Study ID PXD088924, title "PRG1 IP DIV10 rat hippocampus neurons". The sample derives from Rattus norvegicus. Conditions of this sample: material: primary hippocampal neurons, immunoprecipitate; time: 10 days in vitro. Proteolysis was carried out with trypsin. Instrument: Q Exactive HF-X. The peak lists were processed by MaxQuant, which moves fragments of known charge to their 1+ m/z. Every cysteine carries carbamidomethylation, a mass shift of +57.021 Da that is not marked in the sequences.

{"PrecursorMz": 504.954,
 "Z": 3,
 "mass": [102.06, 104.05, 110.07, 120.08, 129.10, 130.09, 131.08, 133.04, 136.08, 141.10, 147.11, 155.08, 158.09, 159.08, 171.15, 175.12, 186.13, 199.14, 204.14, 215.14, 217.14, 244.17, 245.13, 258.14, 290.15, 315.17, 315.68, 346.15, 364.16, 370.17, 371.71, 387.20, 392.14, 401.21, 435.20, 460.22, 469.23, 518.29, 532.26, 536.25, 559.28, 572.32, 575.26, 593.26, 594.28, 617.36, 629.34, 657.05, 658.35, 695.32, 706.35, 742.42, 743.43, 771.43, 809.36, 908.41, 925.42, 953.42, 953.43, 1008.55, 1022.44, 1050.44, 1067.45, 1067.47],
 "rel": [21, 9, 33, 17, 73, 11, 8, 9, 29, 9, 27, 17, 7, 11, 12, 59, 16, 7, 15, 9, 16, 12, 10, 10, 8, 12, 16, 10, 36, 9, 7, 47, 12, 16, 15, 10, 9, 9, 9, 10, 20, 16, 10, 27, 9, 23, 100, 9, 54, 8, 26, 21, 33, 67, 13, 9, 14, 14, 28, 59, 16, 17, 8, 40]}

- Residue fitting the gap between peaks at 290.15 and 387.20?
  Between the peaks lies a gap of 97.05, matching proline (P), for which the residue mass is 97.05.

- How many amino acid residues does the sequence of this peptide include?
  Residue count: 14.

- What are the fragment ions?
  158.09 is y1-NH3, 175.12 is y1, 290.15 is y2, 315.17 is y6^2, 370.17 is y3-NH3, 371.71 is y7^2, 387.20 is y3, 460.22 is b4, 572.32 is y5, 629.34 is y6, 658.35 is b6, 742.42 is y7, 771.43 is b7

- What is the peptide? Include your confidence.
  STDRVVLIGGKPDR (almost certain, 99%)

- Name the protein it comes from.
  Heterogeneous nuclear ribonucleoprotein K (Hnrnpk, P61980), residues 188 to 201 (other genes whose proteins hold it: 4).

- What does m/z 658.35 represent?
  Ion b6 is the peak at m/z 658.35: the first 6 residues (STDRVV), charge 1+.